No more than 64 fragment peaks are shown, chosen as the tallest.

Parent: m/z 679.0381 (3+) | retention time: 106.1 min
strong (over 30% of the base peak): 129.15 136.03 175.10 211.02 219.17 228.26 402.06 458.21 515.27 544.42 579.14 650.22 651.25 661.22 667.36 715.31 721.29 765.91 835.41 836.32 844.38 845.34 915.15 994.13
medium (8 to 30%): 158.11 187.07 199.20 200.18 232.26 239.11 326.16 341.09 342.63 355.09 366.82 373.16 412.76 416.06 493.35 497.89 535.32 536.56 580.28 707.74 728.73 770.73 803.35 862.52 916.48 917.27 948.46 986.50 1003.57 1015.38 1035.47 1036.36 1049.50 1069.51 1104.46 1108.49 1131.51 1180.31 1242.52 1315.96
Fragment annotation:
ion	m/z
y1	175.10
y2	232.26
y4	416.06
y5	579.14
y6	650.22
y7	721.29
y8	835.41
y9	948.46
y10	1049.50
b2	219.17
b8	844.38
b9^2+	458.21
b10	986.50
b11^2+	544.42
b15^2+	728.73
b11-18	1069.51
b11-18^2+	535.32
imm(Y)	136.03
y5 13C	580.28
Top candidate: MSLKEALAAATINAAYALGR - very high, 99%
Modifications: none | Calculated mass: 2034.0932 Da | Intensity explained: 39% | Cleavages seen: 12 of 19 | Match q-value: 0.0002

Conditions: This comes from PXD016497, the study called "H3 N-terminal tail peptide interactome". The specimen is from Xenopus laevis. The sample: material: egg extract; extract: biotinylated H3.3 N-terminal tail peptide pull-down, streptavidin beads. Cleavage enzyme: trypsin. Data were collected with HCD fragmentation on Orbitrap Fusion. Low-resolution MS/MS; allow 0.5 m/z on fragment masses.